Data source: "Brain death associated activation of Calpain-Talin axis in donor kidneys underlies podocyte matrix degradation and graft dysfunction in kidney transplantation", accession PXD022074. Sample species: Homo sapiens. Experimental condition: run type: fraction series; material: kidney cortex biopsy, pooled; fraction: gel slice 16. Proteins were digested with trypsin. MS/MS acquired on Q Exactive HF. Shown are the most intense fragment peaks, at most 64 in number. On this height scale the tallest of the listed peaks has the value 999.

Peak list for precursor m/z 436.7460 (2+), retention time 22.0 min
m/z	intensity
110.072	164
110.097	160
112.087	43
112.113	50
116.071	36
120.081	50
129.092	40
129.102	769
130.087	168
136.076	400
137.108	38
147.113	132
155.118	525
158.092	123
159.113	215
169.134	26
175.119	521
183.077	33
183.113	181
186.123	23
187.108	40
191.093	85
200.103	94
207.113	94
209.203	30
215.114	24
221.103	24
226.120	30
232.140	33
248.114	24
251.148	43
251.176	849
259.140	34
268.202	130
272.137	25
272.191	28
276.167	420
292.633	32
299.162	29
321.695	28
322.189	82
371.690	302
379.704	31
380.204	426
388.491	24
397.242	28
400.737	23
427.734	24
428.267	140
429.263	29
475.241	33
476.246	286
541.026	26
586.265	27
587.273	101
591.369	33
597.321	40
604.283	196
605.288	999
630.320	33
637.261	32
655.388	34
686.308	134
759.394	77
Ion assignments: nothing assigned
Top hit: not identified
Measured neutral mass: 871.477 Da